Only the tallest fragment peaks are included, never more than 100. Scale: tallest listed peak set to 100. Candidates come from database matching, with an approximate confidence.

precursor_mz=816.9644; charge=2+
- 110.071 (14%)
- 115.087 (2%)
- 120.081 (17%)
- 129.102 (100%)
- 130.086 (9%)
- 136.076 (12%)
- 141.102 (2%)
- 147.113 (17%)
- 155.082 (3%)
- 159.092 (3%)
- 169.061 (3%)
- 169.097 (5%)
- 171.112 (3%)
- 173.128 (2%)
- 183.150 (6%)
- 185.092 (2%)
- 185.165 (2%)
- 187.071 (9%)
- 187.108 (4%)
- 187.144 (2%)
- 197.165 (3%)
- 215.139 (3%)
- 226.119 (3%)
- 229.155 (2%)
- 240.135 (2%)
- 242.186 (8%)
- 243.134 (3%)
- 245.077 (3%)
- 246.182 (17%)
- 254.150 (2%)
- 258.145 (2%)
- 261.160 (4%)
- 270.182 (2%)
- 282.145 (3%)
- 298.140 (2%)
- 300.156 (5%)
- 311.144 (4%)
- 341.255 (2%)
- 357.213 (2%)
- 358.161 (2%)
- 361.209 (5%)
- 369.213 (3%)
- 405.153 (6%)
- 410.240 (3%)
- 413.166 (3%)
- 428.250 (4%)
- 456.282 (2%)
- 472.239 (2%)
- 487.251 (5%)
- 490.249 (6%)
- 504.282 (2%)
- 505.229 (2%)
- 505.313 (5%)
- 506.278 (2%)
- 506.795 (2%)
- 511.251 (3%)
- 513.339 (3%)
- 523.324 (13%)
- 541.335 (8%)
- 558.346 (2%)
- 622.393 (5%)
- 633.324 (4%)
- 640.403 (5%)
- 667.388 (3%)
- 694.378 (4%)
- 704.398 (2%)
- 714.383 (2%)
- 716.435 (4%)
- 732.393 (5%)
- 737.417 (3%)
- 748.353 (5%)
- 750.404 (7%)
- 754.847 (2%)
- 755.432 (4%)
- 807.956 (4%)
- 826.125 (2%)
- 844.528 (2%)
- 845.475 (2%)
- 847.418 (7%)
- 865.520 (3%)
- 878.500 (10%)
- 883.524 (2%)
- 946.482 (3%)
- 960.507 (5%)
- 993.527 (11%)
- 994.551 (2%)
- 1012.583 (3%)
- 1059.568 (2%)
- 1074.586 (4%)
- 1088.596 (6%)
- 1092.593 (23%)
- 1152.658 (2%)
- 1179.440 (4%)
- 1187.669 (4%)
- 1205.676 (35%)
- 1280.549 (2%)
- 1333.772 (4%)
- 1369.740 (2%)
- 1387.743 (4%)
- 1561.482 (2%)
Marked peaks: y1 +K = 147.113; y2 +V = 246.182; y3 +D = 361.209; y4 +E = 490.249; y6 +FL = 750.404; y7 +K = 878.500; y8 +D = 993.527; y9 +V = 1092.593; y10 +L = 1205.676; y11 +K = 1333.772; y11(2+) = 667.388; b2 +EG = 187.071; b3 +L = 300.156; b4 +K = 428.250; b5 +L = 541.335; b6 +V = 640.403; b7 +D = 755.432; b8 +K = 883.524; b12 = 1387.743; b12(2+) = 694.378; y1-H2O = 129.102; y1-NH3 = 130.086; y2-NH3 = 229.155; y4-H2O = 472.239; y6-H2O = 732.393; y9-H2O = 1074.586; y10-H2O = 1187.669; b2-H2O = 169.061; b3-H2O = 282.145; b4-H2O = 410.240; b5-H2O = 523.324; b6-H2O = 622.393; b7-H2O = 737.417; b7-H2O(2+) = 369.213; b8-H2O = 865.520; b9-H2O = 1012.583; b9-H2O(2+) = 506.795; b12-H2O = 1369.740; a5 = 513.339; parent-H2O(2+) = 807.956; int(GL) = 171.112; int(LE-CO) = 215.139; int(LK) = 242.186; int(LE) = 243.134; int(ED) = 245.077; int(FL) = 261.160; int(KLV) = 341.255; int(LED) = 358.161; int(KLVD) = 456.282; int(DKFL) = 504.282; int(FLED) = 505.229; immonium F = 120.081
Peptide: EGLKLVDKFLEDVK (99%)
Modified residues: none
Chemical formula: C75H125N17O23
Matched intensity: 71%
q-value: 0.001
Protein: Alpha-1-antitrypsin (SERPINA1, P01009)
Residues: 146-159
Species: Homo sapiens
Measured neutral mass: 1631.914 Da
Order taken from the database: E1-G2, F9-L10

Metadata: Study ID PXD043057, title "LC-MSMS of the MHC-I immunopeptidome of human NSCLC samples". Material from Homo sapiens was analysed. Prep note: protease digestion skipped. Tandem mass spectra were obtained on orbitrap.